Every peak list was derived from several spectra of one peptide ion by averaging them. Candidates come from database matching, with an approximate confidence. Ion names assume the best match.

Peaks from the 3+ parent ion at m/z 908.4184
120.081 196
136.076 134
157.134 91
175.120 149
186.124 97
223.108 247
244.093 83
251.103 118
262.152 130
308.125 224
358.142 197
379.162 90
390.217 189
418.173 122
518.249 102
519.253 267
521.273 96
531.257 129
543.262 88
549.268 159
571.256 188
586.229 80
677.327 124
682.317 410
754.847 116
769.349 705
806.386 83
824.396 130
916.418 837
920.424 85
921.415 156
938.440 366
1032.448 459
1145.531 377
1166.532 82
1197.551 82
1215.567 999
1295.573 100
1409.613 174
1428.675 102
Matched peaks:
120.08,imm. F
136.08,imm. Y
175.12,y1
223.11,a2
244.09,int(EN)
251.10,b2
262.15,y2
308.13,b3
358.14,int(PME)
379.16,b4
418.17,b5-H2O
519.25,y4
521.27,a6
531.26,b6-H2O
549.27,b6
571.26,int(PMENV)
677.33,b7
682.32,y5
769.35,y6
806.39,b8-H2O
824.40,b8
916.42,y7
920.42,b9-H2O
921.42,b9-NH3
938.44,b9
1166.53,b11
1197.55,y10-H2O
1215.57,y10
1295.57,b12
1409.61,b13
1428.68,y12
Proposed sequence: SYGAGLQFNPMENVALDFSYEQSR (very high)
Modifications: none
Calculated mass: 2722.2333 Da
Matched intensity: 81%
Protein match: Outer membrane protein X (ompX, P0A917)
Taxon: Escherichia coli
Stretches of unproven order: S1-Y2, G5-L6, P10-M11, A15-D17, E21-Q22

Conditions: Sample species: Escherichia coli. Fragmentation by HCD.